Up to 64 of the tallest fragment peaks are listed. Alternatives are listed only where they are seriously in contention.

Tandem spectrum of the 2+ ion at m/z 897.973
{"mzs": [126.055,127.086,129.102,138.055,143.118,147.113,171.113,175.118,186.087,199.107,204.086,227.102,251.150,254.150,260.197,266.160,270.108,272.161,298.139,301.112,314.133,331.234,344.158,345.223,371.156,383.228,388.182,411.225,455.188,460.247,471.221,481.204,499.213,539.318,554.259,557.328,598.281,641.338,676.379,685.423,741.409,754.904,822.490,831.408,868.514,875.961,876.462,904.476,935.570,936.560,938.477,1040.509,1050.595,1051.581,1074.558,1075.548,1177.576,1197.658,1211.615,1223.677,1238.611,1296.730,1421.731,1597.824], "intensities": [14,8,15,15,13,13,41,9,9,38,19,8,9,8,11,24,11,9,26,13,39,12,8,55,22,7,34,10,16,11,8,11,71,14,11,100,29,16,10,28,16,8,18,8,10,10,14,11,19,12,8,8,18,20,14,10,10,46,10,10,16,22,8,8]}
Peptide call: [Delta:H(2)C(2)]-TADGQVFDLHKPEAIK
Confidence: 0.85
Not ruled out: none
Calculated monoisotopic mass: 1793.9312 Da | Intensity explained: 61% | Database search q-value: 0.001 | Taxon: Drosophila melanogaster | Measured neutral mass: 1793.931 Da
Marked peaks:
| m/z | ion |
|---|---|
| 147.113 | y1 +K |
| 260.197 | y2 +I |
| 331.234 | y3 +A |
| 557.328 | y5 +PE |
| 685.423 | y6 +K |
| 822.490 | y7 +H |
| 935.570 | y8 +L |
| 1050.595 | y9 +D |
| 1197.658 | y10 +F |
| 1296.730 | y11 +V |
| 741.409 | y13++ +GQ |
| 199.107 | b2 +[Delta:H(2)C(2)]-TA |
| 314.133 | b3 +D |
| 371.156 | b4 +G |
| 499.213 | b5 +Q |
| 598.281 | b6 +V |
| 1238.611 | b11 |
| 129.102 | y1-H2O |
| 539.318 | y5-H2O |
| 481.204 | b5-H2O |
| 171.113 | a2 |
| 471.221 | a5 |
| 186.087 | internal-GQ |
| 227.102 | internal-PE |
| 251.150 | internal-LH |
| 266.160 | internal-HK |
| 298.139 | internal-PEA |
| 301.112 | internal-DGQ |
| 411.225 | internal-PEAI |

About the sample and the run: Origin (species): Drosophila melanogaster. The sample: material: larval hemolymph; genotype: fat body Mgat2-V5-TurboID (Golgi-targeted); treatment: wing disc ablation. Proteolysis: trypsin. Data were collected with HCD fragmentation on Q Exactive.